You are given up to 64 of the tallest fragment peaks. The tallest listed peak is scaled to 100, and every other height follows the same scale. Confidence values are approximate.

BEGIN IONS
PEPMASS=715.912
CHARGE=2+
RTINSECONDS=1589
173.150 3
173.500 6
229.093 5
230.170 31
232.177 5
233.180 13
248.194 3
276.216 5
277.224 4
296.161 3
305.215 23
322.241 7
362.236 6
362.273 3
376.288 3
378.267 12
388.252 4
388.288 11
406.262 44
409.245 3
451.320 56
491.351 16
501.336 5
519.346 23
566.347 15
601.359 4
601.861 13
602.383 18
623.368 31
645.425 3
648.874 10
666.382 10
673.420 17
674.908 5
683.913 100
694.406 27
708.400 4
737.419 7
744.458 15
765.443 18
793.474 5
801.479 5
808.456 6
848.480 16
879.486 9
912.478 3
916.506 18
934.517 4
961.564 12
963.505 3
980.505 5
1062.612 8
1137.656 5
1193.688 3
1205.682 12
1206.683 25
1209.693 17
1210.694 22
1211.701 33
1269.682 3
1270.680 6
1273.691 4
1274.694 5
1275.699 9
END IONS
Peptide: [+304.2071]-TLM[+15.9949]AAGDK[+304.2071] (confident, 99%)
Monoisotopic mass: 1429.8096 Da; Matched intensity: 61%; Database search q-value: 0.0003; Protein match: Parvalbumin alpha (Pvalb, P02625); Protein's organism: Rattus norvegicus; Precursor neutral mass: 1429.809 Da; Residues whose order the peaks leave open: none
Interpreted peaks: {"parent-CH4SO²⁺": 683.913, "y1": 451.320, "b1": 406.262, "y3": 623.368, "y4": 694.406, "whole tag": 305.215, "b2": 519.346, "y5": 765.443, "b7-CH4SO": 916.506, "b3-CH4SO": 602.383, "b4-CH4SO": 673.420, "a2": 491.351, "y6-CH4SO": 848.480, "y2": 566.347, "b5-CH4SO": 744.458, "a1": 378.267, "y7-CH4SO": 961.564, "b3": 666.382, "b4": 737.419, "b5": 808.456, "b2-H2O": 501.336, "b6-CH4SO": 801.479, "b7": 980.505, "y6": 912.478}

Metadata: The sample comes from Rattus norvegicus. Sample details: material: whole brain. The protein sample was treated with trypsin for digestion. Spectra from Orbitrap Fusion, fragmentation method HCD.